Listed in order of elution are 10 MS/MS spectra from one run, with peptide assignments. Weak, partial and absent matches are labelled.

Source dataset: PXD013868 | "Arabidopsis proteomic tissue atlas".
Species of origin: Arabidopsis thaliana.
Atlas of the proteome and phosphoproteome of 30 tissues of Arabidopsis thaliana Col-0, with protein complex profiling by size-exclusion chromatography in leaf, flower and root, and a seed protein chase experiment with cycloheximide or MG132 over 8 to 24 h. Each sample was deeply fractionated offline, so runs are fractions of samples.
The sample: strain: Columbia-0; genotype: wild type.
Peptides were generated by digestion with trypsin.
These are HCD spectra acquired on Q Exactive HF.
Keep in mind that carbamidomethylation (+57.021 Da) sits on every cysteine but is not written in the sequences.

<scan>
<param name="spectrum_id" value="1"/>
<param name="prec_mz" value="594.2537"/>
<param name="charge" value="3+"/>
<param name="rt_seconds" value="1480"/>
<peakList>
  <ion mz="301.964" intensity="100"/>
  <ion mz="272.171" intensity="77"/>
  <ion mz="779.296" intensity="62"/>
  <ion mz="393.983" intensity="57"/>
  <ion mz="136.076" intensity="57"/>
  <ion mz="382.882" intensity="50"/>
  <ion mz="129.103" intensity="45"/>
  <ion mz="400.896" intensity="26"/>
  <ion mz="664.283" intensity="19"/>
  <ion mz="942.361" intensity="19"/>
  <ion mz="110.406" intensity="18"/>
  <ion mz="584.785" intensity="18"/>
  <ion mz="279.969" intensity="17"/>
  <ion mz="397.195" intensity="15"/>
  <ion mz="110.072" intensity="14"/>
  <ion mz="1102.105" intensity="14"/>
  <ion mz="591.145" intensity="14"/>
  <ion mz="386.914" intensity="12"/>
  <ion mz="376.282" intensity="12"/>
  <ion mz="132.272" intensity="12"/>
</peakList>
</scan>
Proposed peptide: EEHKDLSYDDQCNK
Conf.: tentative
Fragment matches:
- 779.296: y6
- 136.076: imm. Y
- 129.103: y1-H2O
- 664.283: y5
- 942.361: y7
- 110.072: imm. H

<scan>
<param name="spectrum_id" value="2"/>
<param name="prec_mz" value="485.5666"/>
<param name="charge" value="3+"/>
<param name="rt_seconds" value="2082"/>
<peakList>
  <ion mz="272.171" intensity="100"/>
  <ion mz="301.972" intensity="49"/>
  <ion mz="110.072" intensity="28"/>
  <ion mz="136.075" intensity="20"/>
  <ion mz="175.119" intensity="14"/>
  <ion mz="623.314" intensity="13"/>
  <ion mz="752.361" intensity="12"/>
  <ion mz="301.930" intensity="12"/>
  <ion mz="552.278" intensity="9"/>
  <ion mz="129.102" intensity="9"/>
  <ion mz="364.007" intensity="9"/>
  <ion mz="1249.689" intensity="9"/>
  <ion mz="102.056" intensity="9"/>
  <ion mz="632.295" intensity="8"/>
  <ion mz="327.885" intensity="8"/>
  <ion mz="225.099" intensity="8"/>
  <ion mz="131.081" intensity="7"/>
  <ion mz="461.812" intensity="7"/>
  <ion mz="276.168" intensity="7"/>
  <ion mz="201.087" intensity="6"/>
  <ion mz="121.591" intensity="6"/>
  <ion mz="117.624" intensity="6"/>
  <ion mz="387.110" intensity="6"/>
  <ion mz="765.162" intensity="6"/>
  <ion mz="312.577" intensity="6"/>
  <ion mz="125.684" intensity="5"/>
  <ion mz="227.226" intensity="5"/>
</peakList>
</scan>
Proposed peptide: HAETLAEASASDPR
Conf.: fairly confident
Theoretical neutral mass: 1453.6797 Da
Error: -1.2 ppm
Backbone bonds with an ion: 6 of 13
Fragment matches:
- 272.171: y2
- 110.072: imm. H
- 175.119: y1
- 623.314: b6
- 752.361: b7
- 552.278: b5
- 102.056: imm. E
- 632.295: y6
- 201.087: int AE

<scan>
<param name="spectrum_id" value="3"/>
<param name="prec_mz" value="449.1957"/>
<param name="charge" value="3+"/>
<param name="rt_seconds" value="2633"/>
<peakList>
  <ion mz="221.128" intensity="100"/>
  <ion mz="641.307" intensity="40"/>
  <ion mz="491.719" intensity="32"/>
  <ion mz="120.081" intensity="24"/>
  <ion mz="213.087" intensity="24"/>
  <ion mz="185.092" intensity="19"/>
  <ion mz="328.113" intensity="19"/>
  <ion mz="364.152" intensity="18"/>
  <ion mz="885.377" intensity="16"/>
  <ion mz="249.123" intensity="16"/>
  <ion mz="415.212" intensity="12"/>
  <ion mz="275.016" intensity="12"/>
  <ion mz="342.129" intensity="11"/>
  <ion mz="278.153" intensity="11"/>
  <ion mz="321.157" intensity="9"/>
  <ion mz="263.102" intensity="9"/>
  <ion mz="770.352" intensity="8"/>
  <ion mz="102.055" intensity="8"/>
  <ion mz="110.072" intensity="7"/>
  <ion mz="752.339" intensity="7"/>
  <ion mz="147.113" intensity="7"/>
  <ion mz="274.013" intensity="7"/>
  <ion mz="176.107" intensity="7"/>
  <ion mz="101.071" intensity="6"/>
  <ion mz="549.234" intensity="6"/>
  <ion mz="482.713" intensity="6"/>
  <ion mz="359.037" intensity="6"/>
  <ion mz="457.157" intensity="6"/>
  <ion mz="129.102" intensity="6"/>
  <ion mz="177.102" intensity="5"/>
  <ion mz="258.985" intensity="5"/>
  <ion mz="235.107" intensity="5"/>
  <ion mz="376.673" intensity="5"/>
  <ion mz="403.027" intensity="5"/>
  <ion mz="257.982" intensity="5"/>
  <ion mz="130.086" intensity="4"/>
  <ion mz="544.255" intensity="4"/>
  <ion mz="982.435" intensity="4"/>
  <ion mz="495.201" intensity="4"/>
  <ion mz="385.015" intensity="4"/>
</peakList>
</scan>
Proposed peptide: TFDPDEPEHMK
Conf.: confident
Theoretical neutral mass: 1344.5656 Da
Error: -0.3 ppm
Backbone bonds with an ion: 9 of 10
Fragment matches:
- 221.128: a2
- 641.307: y5
- 491.719: y8 2+
- 120.081: imm. F
- 213.087: int DP
- 185.092: int DP-CO
- 328.113: int DPD
- 364.152: b3
- 885.377: y7
- 249.123: b2
- 415.212: y3
- 342.129: int PDE
- 278.153: y2
- 321.157: y5 2+
- 263.102: int FD
- 770.352: y6
- 102.055: imm. E
- 110.072: imm. H
- 752.339: y6-H2O
- 147.113: y1
- 549.234: y9 2+
- 482.713: y8-H2O 2+
- 457.157: int DPDE
- 129.102: y1-H2O
- 235.107: int FD-CO
- 376.673: y6-H2O 2+
- 130.086: y1-NH3
- 544.255: y4
- 982.435: y8
- 495.201: int PEHM

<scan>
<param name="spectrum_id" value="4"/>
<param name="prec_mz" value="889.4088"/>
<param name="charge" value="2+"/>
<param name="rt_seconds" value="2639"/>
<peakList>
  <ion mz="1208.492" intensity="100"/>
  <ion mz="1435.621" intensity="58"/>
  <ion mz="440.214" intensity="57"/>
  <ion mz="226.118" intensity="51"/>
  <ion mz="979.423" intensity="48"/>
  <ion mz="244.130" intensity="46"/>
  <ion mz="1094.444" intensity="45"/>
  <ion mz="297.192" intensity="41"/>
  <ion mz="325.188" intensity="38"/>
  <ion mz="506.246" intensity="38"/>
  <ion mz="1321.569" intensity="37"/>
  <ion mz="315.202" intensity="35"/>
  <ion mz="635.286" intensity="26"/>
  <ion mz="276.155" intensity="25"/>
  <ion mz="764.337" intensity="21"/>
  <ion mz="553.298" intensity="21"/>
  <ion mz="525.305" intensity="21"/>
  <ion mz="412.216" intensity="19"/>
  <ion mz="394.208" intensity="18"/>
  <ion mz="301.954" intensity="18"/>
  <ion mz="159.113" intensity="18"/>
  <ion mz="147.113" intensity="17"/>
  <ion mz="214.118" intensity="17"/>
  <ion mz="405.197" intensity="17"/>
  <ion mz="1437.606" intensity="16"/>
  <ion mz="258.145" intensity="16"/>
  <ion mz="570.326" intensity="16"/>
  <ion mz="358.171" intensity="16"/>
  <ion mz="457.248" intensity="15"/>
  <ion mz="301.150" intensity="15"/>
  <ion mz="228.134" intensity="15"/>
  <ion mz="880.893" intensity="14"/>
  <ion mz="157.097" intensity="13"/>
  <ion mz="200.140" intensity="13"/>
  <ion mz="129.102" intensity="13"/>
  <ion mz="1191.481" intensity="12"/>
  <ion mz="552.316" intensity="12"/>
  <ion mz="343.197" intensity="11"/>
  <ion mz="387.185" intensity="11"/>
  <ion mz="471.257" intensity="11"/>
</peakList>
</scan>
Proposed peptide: VGSVNLNDSQEETEEK
Conf.: confident
Theoretical neutral mass: 1776.8014 Da
Error: +0.9 ppm
Backbone bonds with an ion: 13 of 15
Fragment matches:
- 1208.492: y10
- 1435.621: y12
- 440.214: b5-NH3
- 226.118: b3-H2O
- 979.423: y8
- 244.130: b3
- 1094.444: y9
- 325.188: b4-H2O
- 506.246: y4
- 1321.569: y11
- 315.202: a4
- 635.286: y5
- 276.155: y2
- 764.337: y6
- 553.298: b6-NH3
- 147.113: y1
- 214.118: int VN
- 405.197: y3
- 258.145: y2-H2O
- 570.326: b6
- 358.171: int GSVN
- 457.248: b5
- 301.150: int SVN
- 228.134: int NL
- 880.893: parent-NH3 2+
- 157.097: b2
- 200.140: int NL-CO
- 129.102: a2
- 1191.481: y10-NH3
- 552.316: b6-H2O
- 343.197: b4
- 387.185: y3-H2O

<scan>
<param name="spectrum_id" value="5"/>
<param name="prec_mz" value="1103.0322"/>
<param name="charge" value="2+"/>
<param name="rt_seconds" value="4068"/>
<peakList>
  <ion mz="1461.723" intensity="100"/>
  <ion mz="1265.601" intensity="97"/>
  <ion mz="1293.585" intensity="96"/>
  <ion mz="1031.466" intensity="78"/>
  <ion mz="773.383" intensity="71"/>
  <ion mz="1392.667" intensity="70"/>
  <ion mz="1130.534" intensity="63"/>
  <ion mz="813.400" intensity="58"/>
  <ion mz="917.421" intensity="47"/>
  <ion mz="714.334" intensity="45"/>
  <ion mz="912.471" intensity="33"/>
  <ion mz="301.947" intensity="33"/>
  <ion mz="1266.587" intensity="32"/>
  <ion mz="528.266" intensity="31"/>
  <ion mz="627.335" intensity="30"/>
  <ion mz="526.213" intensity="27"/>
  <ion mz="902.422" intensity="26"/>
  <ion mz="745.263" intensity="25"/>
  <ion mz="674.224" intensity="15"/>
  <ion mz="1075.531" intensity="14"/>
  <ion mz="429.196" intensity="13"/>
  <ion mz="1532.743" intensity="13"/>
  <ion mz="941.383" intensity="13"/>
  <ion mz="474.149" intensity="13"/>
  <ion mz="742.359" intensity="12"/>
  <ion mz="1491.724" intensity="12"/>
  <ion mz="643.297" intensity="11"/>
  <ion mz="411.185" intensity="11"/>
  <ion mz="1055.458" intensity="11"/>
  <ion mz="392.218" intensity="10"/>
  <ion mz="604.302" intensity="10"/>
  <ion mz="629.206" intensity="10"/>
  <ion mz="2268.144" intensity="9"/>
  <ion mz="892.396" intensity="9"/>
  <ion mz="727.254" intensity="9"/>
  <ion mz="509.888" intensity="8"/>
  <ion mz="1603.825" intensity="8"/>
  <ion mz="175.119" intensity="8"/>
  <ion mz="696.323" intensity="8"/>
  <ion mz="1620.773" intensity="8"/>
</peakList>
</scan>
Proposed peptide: AVDPTTEVVYVEEPNQDTAK
Conf.: fairly confident
Theoretical neutral mass: 2204.0485 Da
Error: +0.6 ppm
Backbone bonds with an ion: 8 of 19
Fragment matches:
- 1293.585: y11
- 1031.466: y9
- 773.383: y7
- 1392.667: y12
- 1130.534: y10
- 813.400: b8
- 714.334: b7
- 912.471: b9
- 528.266: int PTTEV
- 627.335: int PTTEVV
- 902.422: y8
- 1075.531: b10
- 429.196: int PTTE
- 1491.724: y13
- 696.323: b7-H2O
- 1620.773: y14
Another precursor seems to contribute: AGDDDEAAPVPLYCSNDAAVR/2 at m/z 1103.49, with y1 175.119, b5 474.149, b7 674.224, b8 745.263, y8 892.396, b10 941.383, y9 1055.458, y11 1265.601, y13 1461.723

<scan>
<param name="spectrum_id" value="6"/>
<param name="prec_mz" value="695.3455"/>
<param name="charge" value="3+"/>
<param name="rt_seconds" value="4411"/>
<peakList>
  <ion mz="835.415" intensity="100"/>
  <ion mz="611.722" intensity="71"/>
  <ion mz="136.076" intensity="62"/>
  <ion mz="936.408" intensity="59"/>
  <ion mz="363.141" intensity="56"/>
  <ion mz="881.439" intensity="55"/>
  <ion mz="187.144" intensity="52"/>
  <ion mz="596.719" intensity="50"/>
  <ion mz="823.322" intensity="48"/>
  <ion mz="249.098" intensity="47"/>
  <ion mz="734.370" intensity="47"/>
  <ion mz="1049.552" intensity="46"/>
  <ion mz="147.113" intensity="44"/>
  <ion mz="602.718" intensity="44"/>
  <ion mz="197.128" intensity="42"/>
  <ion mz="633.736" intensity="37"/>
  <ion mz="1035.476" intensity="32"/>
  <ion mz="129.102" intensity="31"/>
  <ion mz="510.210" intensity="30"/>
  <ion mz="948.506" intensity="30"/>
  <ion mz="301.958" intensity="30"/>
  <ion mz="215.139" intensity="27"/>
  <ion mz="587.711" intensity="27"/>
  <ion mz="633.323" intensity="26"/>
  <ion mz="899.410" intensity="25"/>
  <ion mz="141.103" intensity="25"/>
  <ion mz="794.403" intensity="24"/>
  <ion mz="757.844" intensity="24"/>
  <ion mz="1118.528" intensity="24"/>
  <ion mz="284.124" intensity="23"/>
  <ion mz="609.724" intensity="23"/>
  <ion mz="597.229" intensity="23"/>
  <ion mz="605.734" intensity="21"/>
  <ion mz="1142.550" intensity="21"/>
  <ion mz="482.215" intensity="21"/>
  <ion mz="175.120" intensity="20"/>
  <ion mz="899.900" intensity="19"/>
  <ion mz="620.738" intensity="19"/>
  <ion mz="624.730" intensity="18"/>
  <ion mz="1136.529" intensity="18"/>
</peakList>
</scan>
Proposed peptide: YRDSEGDLVTITTTDELR
Conf.: fairly confident
Theoretical neutral mass: 2083.0069 Da
Error: +3.7 ppm
Backbone bonds with an ion: 8 of 17
Fragment matches:
- 835.415: y7
- 136.076: imm. Y
- 936.408: b8
- 823.322: b7
- 734.370: y6
- 1049.552: y9
- 1035.476: b9
- 948.506: y8
- 633.323: y5
- 1118.528: b10-H2O
- 175.120: y1
- 1136.529: b10

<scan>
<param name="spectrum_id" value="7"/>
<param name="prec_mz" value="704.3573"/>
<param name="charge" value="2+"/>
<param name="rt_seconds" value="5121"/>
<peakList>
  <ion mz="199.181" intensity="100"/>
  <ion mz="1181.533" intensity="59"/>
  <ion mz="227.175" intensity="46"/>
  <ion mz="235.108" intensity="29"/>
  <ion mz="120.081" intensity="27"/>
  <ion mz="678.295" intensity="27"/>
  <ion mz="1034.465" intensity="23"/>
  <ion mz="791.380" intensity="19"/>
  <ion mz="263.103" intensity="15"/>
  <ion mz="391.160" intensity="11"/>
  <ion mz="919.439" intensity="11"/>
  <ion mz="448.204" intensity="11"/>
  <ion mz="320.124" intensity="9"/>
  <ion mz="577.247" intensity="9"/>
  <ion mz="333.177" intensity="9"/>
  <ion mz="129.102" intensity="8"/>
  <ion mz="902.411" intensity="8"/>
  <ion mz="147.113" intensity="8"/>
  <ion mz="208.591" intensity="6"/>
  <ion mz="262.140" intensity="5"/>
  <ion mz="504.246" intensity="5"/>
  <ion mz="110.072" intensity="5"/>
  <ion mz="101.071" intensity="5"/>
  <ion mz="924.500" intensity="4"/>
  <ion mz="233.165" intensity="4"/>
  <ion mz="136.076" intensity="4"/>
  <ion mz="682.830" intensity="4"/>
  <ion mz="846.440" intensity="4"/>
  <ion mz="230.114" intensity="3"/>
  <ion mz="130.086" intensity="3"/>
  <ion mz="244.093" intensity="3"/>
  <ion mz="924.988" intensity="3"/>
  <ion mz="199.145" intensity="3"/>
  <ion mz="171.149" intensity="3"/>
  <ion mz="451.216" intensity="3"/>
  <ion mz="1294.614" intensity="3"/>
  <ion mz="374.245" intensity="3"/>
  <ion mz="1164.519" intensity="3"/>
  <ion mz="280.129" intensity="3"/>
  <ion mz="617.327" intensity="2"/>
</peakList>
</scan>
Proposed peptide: LIFDQLTEDADK
Conf.: confident
Theoretical neutral mass: 1406.6929 Da
Error: +5.1 ppm
Backbone bonds with an ion: 11 of 11
Fragment matches:
- 199.181: a2
- 1181.533: y10
- 227.175: b2
- 235.108: int FD-CO
- 120.081: imm. F
- 678.295: y6
- 1034.465: y9
- 791.380: y7
- 263.103: int FD
- 391.160: int FDQ
- 919.439: y8
- 448.204: y4
- 577.247: y5
- 333.177: y3
- 129.102: y1-H2O
- 902.411: y8-NH3
- 147.113: y1
- 262.140: y2
- 504.246: int IFDQ
- 101.071: imm. Q
- 130.086: y1-NH3
- 244.093: int DQ
- 451.216: y8-H2O 2+
- 1294.614: y11
- 374.245: b3
- 617.327: b5

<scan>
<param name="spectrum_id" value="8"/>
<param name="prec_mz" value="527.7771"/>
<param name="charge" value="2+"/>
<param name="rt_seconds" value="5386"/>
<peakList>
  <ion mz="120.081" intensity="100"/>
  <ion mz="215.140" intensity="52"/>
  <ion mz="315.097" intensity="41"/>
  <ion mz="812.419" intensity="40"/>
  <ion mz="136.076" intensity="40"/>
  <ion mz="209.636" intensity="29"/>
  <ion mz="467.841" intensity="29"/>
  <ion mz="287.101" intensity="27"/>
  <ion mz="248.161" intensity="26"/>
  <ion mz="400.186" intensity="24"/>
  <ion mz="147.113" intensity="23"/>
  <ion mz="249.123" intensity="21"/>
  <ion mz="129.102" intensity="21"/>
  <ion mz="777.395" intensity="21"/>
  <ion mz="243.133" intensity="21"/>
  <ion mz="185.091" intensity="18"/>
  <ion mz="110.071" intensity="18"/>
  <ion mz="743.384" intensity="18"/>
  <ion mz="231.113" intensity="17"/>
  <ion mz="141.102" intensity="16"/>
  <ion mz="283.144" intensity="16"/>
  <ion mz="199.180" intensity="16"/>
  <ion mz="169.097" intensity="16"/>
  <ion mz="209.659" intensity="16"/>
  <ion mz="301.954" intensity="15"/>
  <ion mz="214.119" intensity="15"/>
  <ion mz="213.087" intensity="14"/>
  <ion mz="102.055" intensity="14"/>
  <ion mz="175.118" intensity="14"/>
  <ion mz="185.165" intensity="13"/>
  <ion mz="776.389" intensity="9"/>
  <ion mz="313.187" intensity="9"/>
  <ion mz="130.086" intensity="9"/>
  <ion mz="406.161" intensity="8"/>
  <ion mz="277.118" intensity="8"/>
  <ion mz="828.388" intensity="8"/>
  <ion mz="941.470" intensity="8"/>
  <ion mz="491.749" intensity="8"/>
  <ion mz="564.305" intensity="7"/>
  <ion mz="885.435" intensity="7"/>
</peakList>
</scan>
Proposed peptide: LEFEEFIK
Conf.: fairly confident
Theoretical neutral mass: 1053.5383 Da
Error: +1.3 ppm
Backbone bonds with an ion: 3 of 7
Fragment matches:
- 120.081: imm. F
- 215.140: a2
- 812.419: y6
- 147.113: y1
- 129.102: y1-H2O
- 243.133: b2
- 102.055: imm. E
- 130.086: y1-NH3
- 406.161: int EFE
- 941.470: y7

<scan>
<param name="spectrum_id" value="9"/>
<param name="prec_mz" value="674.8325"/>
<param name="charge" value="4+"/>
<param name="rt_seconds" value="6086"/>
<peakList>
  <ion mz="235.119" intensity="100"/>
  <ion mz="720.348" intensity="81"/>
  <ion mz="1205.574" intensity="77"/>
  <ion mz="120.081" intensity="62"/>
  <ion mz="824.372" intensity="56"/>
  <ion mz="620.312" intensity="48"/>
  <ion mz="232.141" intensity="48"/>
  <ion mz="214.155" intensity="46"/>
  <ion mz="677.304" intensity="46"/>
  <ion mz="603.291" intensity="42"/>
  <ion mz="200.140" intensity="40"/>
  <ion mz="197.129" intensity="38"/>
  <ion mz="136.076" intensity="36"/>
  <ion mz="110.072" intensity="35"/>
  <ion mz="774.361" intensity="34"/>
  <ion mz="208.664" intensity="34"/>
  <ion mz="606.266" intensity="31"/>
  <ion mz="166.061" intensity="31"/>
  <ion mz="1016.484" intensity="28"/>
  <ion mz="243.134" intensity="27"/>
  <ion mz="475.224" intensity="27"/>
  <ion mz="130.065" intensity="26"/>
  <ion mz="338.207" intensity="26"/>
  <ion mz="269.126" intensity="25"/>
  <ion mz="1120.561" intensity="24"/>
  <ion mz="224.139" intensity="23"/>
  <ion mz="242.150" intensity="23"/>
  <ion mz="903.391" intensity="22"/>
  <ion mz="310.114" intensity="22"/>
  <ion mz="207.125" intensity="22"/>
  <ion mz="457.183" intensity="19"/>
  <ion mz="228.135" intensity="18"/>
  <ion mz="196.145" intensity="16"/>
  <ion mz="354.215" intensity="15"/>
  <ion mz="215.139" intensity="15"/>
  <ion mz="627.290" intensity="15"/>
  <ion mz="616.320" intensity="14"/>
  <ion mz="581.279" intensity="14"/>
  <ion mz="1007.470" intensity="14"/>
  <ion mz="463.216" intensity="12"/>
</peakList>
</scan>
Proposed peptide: QLLEFGLFHGDPHPGNIFAMQDGR
Conf.: fairly confident
Theoretical neutral mass: 2695.2965 Da
Error: +1.6 ppm
Backbone bonds with an ion: 8 of 23
Fragment matches:
- 235.119: int PH
- 720.348: y13 2+
- 1205.574: y11
- 120.081: imm. F
- 824.372: y7
- 620.312: b11-H2O 2+
- 232.141: y2
- 214.155: a2
- 677.304: y6
- 603.291: y11 2+
- 200.140: int NI-CO
- 110.072: imm. H
- 606.266: y5
- 243.134: int LE
- 475.224: y4
- 338.207: b3-NH3
- 269.126: int PGN
- 224.139: b2-H2O
- 242.150: b2
- 310.114: int HGD
- 207.125: int PH-CO
- 457.183: int FHGD
- 228.135: int NI
- 215.139: int LE-CO
- 616.320: int PHPGNI

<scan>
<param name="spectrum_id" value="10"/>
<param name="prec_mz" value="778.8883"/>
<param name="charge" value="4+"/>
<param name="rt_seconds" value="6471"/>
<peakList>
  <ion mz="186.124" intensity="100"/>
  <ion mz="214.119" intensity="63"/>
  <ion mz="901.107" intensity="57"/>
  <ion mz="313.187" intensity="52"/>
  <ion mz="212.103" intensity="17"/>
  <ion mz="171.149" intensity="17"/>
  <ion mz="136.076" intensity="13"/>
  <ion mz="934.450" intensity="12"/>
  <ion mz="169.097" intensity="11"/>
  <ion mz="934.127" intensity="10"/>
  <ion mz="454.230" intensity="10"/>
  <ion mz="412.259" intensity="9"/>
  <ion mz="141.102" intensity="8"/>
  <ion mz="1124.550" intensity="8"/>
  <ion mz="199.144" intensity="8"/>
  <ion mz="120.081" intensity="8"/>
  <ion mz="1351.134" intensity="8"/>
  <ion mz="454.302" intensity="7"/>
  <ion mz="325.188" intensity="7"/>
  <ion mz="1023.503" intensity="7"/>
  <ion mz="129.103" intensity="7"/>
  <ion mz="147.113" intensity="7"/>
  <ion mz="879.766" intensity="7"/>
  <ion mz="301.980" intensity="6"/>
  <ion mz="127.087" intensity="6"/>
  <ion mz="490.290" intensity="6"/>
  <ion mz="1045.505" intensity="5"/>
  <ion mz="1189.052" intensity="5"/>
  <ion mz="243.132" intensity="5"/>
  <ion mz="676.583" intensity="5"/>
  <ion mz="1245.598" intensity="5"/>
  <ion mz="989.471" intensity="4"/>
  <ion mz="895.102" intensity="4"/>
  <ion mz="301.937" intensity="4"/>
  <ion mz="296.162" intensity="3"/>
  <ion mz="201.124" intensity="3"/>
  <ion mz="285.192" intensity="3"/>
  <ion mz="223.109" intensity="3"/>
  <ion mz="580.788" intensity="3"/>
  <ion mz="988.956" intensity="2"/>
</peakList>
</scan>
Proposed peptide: NVVVPNLESAIDEEKDVTHSALM[+15.9949]DLTEK
Conf.: fairly confident
Theoretical neutral mass: 3111.5282 Da
Error: -1.3 ppm
Backbone bonds with an ion: 12 of 27
Fragment matches:
- 186.124: a2
- 214.119: b2
- 901.107: y24 3+
- 313.187: b3
- 212.103: int PN
- 171.149: int VV-CO
- 934.127: y25 3+
- 454.230: y12 3+
- 412.259: b4
- 1124.550: b21 2+
- 199.144: int VV
- 1351.134: y24 2+
- 325.188: int PNL
- 1023.503: y9
- 129.103: y1-H2O
- 147.113: y1
- 490.290: y4
- 1045.505: b19 2+
- 1189.052: y21 2+
- 243.132: int LE
- 1245.598: y22 2+
- 989.471: b27 3+
- 296.162: b3-NH3
- 201.124: int VT
- 285.192: a3
- 580.788: y10 2+
- 988.956: y17 2+